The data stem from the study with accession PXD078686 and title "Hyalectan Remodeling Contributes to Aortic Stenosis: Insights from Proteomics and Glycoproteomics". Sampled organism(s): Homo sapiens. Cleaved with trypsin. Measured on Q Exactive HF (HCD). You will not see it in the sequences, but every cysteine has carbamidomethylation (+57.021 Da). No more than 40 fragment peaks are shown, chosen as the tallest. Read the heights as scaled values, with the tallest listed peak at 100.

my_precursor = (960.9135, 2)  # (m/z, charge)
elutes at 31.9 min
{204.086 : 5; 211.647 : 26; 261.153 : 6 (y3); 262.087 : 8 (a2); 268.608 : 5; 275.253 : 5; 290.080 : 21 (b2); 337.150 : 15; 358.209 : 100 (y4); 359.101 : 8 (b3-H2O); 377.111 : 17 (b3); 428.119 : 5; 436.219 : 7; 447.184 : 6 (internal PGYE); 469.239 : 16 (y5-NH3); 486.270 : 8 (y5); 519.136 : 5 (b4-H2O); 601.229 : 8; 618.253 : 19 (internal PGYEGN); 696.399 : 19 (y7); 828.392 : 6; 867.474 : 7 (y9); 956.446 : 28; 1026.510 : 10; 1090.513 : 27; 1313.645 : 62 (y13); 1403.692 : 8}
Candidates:
1. CESCAPGYEGNPIQPGGK - 90%
PTMs: only the fixed ones
Backbone bonds with an ion: 8 of 17
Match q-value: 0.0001
From protein: Basement membrane-specific heparan sulfate proteoglycan core protein (HSPG2, P98160)
Position in protein: 851-868
Order not fixed by the main ion series: C1-E2, C4-A5, P6-E9, G10-N11, P12-I13, G16-K18